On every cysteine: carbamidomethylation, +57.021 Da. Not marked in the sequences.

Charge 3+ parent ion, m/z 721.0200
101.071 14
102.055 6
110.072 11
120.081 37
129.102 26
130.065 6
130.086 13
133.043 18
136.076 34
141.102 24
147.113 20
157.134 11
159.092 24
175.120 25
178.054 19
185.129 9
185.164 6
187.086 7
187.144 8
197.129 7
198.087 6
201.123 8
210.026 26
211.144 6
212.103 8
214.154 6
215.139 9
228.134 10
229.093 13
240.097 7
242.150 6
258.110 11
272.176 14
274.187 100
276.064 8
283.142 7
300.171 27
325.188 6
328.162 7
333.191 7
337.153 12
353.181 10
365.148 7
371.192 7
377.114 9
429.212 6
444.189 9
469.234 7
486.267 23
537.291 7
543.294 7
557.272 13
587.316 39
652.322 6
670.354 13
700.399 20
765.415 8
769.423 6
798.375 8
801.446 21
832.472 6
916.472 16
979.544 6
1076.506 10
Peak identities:
* 101.071 = imm Q
* 102.055 = imm E
* 133.043 = imm C(cam)
* 159.092 = imm W
* 175.120 = y1
* 187.144 = internal TI-CO
* 197.129 = internal TI-H2O
* 214.154 = internal QI-CO
* 215.139 = internal TI
* 228.134 = internal VQ
* 240.097 = internal EQ-H2O
* 242.150 = internal QI
* 258.110 = internal EQ
* 272.176 = a2
* 274.187 = y2
* 276.064 = internal CD
* 300.171 = b2
* 353.181 = internal EQI-H2O
* 371.192 = internal EQI
* 377.114 = internal TCD
* 429.212 = b3
* 444.189 = internal WEQ
* 486.267 = y4
* 557.272 = b4
* 587.316 = y5
* 670.354 = b5
* 700.399 = y6
* 769.423 = b6
* 801.446 = y7
* 916.472 = y8
* 1076.506 = y9
Putative IDs:
#1 LWEQIVQSTCDTITPDVR	90%
Molecular formula: C93H149N25O32S
Theoretical neutral mass: 2160.0521 Da
Precursor mass error: -6.4 ppm
Share of listed intensity explained: 56%
Protein's organism: Homo sapiens
Precursor neutral mass: 2160.038 Da
Residues whose order the peaks leave open: L1-W2, Q7-T9, P15-D16

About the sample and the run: Sample species: Homo sapiens. Experimental condition: material: ejaculated spermatozoa. Enzyme: trypsin. Ions fragmented via HCD.